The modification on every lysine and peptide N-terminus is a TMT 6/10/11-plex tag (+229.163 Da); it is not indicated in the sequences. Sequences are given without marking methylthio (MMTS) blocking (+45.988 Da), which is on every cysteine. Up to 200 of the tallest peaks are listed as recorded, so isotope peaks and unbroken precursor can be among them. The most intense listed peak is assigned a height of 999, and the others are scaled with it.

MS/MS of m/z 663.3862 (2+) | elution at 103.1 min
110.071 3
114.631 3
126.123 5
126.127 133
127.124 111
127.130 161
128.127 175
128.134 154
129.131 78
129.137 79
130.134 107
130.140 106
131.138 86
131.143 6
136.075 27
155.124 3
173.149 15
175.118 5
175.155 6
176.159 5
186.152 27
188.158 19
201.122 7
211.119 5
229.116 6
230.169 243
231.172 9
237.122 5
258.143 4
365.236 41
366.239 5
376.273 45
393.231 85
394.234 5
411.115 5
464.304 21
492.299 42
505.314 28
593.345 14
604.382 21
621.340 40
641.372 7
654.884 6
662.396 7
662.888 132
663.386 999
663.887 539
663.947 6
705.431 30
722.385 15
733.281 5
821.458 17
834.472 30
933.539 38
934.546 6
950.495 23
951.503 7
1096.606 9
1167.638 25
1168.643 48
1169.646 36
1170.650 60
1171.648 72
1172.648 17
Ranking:
- YVETVEK (very high)
Modified residues: only the fixed ones
Elemental formula: C55[13C]8H102N10[15N]2O18
Error: -4.9 ppm
Explained intensity: 87%
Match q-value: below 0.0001
Observed mass: 1324.758 Da
Order not shown by the fragments: none
Matched peaks:
126.12 tag reporter
126.13 tag reporter
127.12 tag reporter
127.13 tag reporter
128.13 tag reporter
128.13 tag reporter
129.13 tag reporter
129.14 tag reporter
130.13 tag reporter
130.14 tag reporter
131.14 tag reporter
131.14 tag reporter
136.08 imm Y
201.12 int. TV
229.12 int. VE
230.17 cleaved tag
231.17 cleaved tag 13C
365.24 a1
366.24 a1 13C
376.27 y1
393.23 b1
394.23 b1 13C
464.30 a2
492.30 b2
505.31 y2
593.35 a3
604.38 y3
621.34 b3
663.39 precursor²⁺
663.89 precursor²⁺ 13C
705.43 y4
722.39 b4
821.46 b5
834.47 y5
933.54 y6
934.55 y6 13C
950.50 b6
951.50 b6 13C

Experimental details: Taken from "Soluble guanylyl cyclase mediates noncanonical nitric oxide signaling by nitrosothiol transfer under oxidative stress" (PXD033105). The study's record names Mus musculus and Rattus norvegicus. The peptides result from digestion with trypsin. Spectrometer: Q Exactive HF.